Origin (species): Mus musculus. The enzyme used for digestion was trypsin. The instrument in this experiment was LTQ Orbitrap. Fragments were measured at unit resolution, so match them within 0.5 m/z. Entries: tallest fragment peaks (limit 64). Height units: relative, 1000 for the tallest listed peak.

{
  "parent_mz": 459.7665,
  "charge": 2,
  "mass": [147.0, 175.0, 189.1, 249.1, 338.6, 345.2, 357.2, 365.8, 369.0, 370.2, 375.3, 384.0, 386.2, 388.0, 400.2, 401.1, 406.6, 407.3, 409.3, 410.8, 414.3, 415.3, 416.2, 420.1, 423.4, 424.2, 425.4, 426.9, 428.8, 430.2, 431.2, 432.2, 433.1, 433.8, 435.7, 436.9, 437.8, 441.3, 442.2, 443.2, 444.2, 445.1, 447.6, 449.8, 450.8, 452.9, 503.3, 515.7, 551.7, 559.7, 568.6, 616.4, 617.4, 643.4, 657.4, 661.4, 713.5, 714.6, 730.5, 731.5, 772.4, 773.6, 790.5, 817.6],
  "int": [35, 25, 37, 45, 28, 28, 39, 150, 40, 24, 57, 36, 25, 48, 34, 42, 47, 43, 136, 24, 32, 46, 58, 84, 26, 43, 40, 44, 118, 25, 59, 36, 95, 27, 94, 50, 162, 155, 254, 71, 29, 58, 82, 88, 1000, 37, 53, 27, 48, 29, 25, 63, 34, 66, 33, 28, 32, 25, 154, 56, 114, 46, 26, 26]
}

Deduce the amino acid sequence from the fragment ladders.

Precursor: m/z 459.7665; charge: 2+; neutral mass: 917.518 Da.

y ladder from the C-terminus, baseline water + proton = 19.018:
y? 375.3: +356.3 = an unread stretch
y? 503.3: +128.0 = K/Q
y? 616.4: +113.1 = L/I
y? 730.5: +114.1 = N
y? 817.6: +87.1 = S
From the last y ion up to MH+: 100.9 = T

Reading the b ions from the N-terminus, with a proton (1.007) as the start:
b2 189.1: +188.1 = a mass that would fit G + M, or S + T
b4 416.2: +227.1 = a mass that would fit A + R, or K/Q + V, or L/I + N
b6 657.4: +241.2 = a mass that would fit K/Q + L/I
b7 772.4: +115.0 = D
Whole peptide (MH+, less water) minus the last b ion: 128.1 = K/Q

The complement of y 375.3 lies 113.2 from b 657.4: L/I

The spectrum is assigned to TSNLKLDK, calculated mass 917.518 Da. Caveat: nothing in these steps tells L from I or K from Q.

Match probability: 99%
Identified fragments: 189.1 (b2) | 365.8 (y6(2+)) | 375.3 (y3) | 409.3 (y7(2+)) | 416.2 (b4) | 450.8 (parent-H2O(2+)) | 503.3 (y4) | 616.4 (y5) | 617.4 (y5+i) | 657.4 (b6) | 730.5 (y6) | 731.5 (y6+i) | 772.4 (b7) | 773.6 (b7+i) | 817.6 (y7)